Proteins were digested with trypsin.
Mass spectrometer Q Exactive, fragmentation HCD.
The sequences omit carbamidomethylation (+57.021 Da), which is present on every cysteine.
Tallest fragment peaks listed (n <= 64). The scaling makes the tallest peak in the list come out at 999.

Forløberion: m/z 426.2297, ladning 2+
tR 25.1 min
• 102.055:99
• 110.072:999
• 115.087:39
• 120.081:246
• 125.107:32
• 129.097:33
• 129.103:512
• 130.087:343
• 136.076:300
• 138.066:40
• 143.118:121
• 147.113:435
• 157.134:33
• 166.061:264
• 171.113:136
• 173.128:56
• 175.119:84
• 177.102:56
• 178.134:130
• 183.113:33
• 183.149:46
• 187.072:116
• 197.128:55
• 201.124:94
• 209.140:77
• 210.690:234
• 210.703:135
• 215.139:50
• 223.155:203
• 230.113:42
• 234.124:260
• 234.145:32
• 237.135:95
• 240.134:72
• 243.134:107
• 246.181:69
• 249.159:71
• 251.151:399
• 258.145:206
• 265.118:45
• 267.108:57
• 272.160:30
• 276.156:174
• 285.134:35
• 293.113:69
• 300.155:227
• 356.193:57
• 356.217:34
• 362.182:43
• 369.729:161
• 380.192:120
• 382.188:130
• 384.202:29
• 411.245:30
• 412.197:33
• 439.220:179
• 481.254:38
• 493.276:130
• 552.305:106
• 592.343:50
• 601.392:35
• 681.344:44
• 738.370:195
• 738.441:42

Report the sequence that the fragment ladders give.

Precursor at m/z 426.2297 and 2+, hence neutral mass 850.445 Da.

Here is the y series, read from the C-terminus and starting from water plus a proton (19.018):
y1 147.113: +128.095 = K
y2 276.156: +129.043 = E
y3 439.220: +163.064 = Y
y4 552.305: +113.085 = L/I
y5 681.344: +129.039 = E
y6 738.370: +57.026 = G
The last y ion falls 113.08 short of MH+, which corresponds to L/I

From the N-terminus, the b series, with one proton (1.007) as its origin:
b2 171.113: +170.106 = possibly A + V, or G + L/I
b3 300.155: +129.042 = E

Peptide matched to the spectrum: LGELYEK, computed mass 850.444 Da. The masses do not tell L from I, so that choice is not read from the ladders.

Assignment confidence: 99%
Assignments:
102.055 Imm-E
129.103 y_1-H2O
130.087 y_1-NH3
136.076 Imm-Y
143.118 a_2
147.113 y_1
171.113 b_2
258.145 y_2-H2O
272.160 a_3
276.156 y_2
300.155 b_3
439.220 y_3
552.305 y_4
681.344 y_5
738.370 y_6